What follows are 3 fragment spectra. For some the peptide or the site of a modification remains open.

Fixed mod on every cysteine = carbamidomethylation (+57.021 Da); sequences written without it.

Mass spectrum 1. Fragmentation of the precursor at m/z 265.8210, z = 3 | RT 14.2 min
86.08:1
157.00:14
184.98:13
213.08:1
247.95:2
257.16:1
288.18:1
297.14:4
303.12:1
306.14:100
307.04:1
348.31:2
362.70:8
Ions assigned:
ion	m/z
y(5)++	306.14
y(6)++ +I	362.70
b(2) +AI	184.98
y(5)-H2O++	297.14
a(2) or y(1)-H2O	157.00
Sequence: AIADHIR (0.99)
Explained intensity: 93%; Protein match: Malate dehydrogenase, cytoplasmic (Mdh1, P14152); Protein's organism: Mus musculus

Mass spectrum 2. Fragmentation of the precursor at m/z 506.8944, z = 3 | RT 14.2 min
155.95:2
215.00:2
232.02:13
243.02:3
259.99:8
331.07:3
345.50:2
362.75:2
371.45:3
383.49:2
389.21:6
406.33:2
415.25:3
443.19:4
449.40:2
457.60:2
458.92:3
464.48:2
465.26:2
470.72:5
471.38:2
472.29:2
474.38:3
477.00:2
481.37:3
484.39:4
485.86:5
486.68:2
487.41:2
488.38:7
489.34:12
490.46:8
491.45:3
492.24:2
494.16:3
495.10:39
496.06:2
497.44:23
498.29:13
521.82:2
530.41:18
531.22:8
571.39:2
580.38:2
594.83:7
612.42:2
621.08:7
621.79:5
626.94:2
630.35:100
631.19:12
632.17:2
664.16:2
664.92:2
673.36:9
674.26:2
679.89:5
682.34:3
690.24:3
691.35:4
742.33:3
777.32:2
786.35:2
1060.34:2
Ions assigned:
ion	m/z
y(5)	742.33
y(6)++ +S	415.25
y(9)++ +LVM(ox)	594.83
b(3) +SNE	331.07
b(6) +LVM(ox)	690.24
b(7) +S	777.32
b(7)++	389.21
Sequence: SNELVM(ox)SCPYFR (0.85)
Explained intensity: 6%; Protein match: Signal-induced proliferation-associated 1-like protein 1 (Sipa1l1, Q8C0T5); Protein's organism: Mus musculus

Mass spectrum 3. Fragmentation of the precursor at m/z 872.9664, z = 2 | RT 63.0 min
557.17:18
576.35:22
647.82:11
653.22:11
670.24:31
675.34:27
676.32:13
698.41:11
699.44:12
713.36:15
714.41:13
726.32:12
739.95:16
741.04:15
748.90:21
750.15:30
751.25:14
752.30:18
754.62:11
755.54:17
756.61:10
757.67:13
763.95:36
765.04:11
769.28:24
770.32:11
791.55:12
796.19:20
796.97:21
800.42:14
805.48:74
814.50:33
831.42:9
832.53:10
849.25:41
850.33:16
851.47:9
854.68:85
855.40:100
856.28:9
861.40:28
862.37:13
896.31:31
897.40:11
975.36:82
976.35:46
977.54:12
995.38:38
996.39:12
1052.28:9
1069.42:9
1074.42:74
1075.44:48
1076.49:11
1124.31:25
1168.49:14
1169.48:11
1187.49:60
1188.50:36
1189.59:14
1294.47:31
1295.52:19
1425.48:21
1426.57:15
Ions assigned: nothing assigned
Sequence: no confident match

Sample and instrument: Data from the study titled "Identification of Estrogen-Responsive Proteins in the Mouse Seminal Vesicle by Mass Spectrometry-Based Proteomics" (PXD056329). The analysed material came from Mus musculus. The peptides come from proteins digested with trypsin. Measured on LTQ Orbitrap Velos. The fragment scans are low resolution (about ±0.5 m/z).